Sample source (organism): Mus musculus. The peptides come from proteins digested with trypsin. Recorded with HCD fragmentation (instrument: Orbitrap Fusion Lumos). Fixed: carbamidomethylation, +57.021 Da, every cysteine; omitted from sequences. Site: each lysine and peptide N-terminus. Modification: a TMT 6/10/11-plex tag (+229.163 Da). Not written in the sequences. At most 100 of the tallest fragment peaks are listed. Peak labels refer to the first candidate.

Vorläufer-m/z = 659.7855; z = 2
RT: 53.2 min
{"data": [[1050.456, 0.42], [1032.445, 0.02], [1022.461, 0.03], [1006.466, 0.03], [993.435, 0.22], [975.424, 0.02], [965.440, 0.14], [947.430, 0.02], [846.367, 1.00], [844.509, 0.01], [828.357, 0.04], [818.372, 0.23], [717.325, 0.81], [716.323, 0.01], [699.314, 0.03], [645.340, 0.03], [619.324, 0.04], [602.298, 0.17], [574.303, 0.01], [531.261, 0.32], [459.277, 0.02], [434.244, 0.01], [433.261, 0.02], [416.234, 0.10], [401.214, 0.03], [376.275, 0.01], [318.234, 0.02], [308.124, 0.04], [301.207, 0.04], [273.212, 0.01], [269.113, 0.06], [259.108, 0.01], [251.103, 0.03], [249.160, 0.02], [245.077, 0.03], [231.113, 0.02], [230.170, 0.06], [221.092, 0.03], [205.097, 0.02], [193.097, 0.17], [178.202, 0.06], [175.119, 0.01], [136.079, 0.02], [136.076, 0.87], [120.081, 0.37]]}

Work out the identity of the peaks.
269.113	y2
301.207	b1
416.234	b2
531.261	b3
602.298	b4
717.325	b5
846.367	b6
993.435	b7
1050.456	b8
251.103	y2-H2O
308.124	y3-H2O
699.314	b5-H2O
828.357	b6-H2O
975.424	b7-H2O
1032.445	b8-H2O
273.212	a1
574.303	a4
818.372	a6
965.440	a7
1022.461	a8
193.097	int GY-CO
205.097	int FG
221.092	int GY
245.077	int DE
120.081	imm(F)
136.076	imm(Y)
230.170	intact tag

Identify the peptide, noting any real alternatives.
ADDADEFGYS
ID confidence: almost certain, 99%

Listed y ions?
y2.

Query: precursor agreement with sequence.
Theory gives m/z 659.7855; the error is then +0.1 ppm.